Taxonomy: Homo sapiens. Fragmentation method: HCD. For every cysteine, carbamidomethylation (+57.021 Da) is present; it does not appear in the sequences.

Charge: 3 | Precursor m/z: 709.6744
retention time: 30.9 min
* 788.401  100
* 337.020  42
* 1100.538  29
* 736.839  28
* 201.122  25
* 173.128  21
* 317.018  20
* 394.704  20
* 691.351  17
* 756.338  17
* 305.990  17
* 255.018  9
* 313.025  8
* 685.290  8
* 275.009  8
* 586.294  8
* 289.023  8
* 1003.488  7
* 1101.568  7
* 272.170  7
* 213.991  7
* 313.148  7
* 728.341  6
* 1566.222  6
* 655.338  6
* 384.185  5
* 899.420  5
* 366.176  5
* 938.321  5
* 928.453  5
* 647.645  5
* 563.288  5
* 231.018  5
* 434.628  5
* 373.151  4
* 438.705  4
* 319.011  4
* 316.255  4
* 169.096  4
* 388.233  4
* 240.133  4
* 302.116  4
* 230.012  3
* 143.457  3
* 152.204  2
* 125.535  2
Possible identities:
  TVAPASQPGM(+15.99)APSQPGAYQPR - probable
Mods: oxidation on M10; Chemical formula: C91H143N27O30S; Error: -9.4 ppm; Share of listed intensity explained: 59%; Backbone bonds with an ion: 9 of 20; Source protein: Protein TFG (TFG, Q92734); Position in protein: 340-360; Species: Homo sapiens; Precursor neutral mass: 2126.001 Da; Order not shown by the fragments: T1-V2, A3-Q7, P8-M10, S13-Q14, G16-A17, Y18-Q19, P20-R21
Peak assignments: 169.10 [int(AP)]; 173.13 [a2]; 201.12 [b2]; 240.13 [int(APA)]; 272.17 [y2]; 302.12 [int(PGM(+15.99))]; 313.15 [int(SQP)]; 373.15 [int(PGM(+15.99)A)]; 384.19 [int(PASQ)]; 394.70 [y7++]; 563.29 [y4]; 586.29 [y11++]; 655.34 [b7]; 691.35 [y6]; 728.34 [y14-NH3++]; 736.84 [y14++]; 788.40 [y7]; 899.42 [y8-NH3]; 1003.49 [y9]; 1100.54 [y10]